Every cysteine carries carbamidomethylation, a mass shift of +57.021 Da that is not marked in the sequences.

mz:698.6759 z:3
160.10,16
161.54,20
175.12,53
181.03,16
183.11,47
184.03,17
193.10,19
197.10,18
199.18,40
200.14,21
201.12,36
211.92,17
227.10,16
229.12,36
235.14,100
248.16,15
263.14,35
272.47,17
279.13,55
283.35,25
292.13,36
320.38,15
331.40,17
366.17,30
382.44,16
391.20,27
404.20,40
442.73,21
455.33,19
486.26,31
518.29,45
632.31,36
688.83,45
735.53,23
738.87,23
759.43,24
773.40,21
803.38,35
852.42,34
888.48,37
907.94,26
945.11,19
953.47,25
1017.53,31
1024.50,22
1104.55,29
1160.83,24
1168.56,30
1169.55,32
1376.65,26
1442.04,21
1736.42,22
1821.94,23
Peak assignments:
175.12 y1
518.29 y4
759.43 y6
888.48 y7
1017.53 y8
1104.55 y9
486.26 b4
1376.65 y12-NH3
688.83 y12-NH3^2
Candidate: RLTDQSASMSEEQLTELR, 90%
Mods: none; Molecular formula: C84H144N26O34S; Monoisotopic mass: 2093.0059 Da; Error: -0.0 ppm; Bond coverage: 7 of 17; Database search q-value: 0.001; Source protein: Spermatogenesis-associated serine-rich protein 2 (spats2, A0A8P4GMV6); Precursor neutral mass: 2093.006 Da; Order not shown by the fragments: R1-D4, Q5-M9, Q13-L14, T15-L17

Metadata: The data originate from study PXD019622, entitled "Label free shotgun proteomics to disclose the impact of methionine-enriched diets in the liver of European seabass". The sample was taken from Dicentrarchus labrax. Conditions of this sample: material: liver; time: 85 days of feeding. Cleavage enzyme: trypsin. The peptides were measured on Q Exactive.